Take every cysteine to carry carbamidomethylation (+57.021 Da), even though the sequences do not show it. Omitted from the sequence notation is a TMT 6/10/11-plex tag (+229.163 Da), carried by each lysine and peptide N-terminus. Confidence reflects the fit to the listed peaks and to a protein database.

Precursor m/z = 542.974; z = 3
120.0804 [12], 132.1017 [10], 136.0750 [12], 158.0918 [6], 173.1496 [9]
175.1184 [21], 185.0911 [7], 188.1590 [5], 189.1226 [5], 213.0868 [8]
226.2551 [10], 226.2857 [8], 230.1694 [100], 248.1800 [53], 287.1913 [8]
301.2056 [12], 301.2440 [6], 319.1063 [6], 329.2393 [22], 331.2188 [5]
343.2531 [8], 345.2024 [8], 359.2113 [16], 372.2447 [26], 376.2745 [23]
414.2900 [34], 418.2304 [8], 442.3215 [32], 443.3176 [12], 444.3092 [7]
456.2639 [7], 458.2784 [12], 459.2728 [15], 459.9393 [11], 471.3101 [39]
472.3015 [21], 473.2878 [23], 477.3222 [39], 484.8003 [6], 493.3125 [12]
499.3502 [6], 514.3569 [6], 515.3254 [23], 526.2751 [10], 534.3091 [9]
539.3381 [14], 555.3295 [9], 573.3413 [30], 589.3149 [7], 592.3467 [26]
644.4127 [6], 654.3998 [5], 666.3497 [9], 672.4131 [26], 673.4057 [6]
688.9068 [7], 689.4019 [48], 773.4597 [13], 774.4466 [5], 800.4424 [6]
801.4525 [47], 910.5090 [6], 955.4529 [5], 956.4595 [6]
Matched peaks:
- 376.2745: y1 +K
- 477.3222: y2 +T
- 592.3467: y3 +D
- 689.4019: y4 +P
- 345.2024: y4++
- 359.2113: b1 +E
- 472.3015: b2 +I
- 573.3413: b3 +T
- 672.4131: b4 +V
- 801.4525: b5 +E
- 555.3295: b3-H2O
- 654.3998: b4-H2O
- 331.2188: a1
- 644.4127: a4
- 773.4597: a5
- 230.1694: tag ion
Candidate: EITVEHPDTK [very strong]
PTMs: only the fixed ones
Chemical formula: C66[13C]8H121N15[15N]2O23
Calculated mass: 1625.9030 Da
Share of listed intensity explained: 42%
Cleavages seen: 9 of 9
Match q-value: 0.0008
From protein: Kinesin-like protein KIF14 (KIF14, Q15058)
Protein's organism: Homo sapiens
Neutral mass: 1625.900 Da
Residues whose order the peaks leave open: none

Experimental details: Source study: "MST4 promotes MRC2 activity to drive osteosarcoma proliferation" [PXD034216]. This sample is of Homo sapiens origin. The sample: strain: SaOS-2; material: osteosarcoma cells; tmt mix: MST4 overexpression and empty vector control, three replicates each. The protease here was trypsin. Instrument: Orbitrap Fusion; fragmentation: HCD.